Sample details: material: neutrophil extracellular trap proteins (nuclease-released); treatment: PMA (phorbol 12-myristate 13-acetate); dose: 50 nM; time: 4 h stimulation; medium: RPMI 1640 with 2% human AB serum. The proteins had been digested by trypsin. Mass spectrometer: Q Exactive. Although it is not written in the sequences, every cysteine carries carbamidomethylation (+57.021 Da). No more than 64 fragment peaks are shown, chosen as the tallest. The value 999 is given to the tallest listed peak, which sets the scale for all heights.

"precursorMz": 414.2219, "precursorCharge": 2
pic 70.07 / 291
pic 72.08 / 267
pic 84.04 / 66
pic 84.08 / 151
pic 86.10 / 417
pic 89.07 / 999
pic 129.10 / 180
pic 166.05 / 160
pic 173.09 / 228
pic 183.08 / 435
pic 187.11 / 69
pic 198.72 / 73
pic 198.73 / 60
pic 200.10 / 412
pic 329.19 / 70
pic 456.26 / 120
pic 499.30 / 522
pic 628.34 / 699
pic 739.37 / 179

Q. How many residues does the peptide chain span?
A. It contains 8 residues.

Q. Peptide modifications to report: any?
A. None.

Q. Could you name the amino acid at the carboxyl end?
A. Glycine [G].

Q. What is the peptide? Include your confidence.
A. AQEGLRPG
Confidence: confident, 99%

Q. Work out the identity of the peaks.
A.
* 70.07 = P immonium
* 84.04 = E-H2O immonium
* 86.10 = L/I immonium
* 173.09 = y2+
* 183.08 = b2-NH3+
* 200.10 = b2+
* 329.19 = y3+
* 456.26 = int EGLR
* 499.30 = y5+
* 628.34 = y6+
* 739.37 = y7-NH3+

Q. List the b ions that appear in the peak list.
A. b2.

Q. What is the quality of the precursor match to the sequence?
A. Theory gives m/z 414.2221; the error is then -0.6 ppm.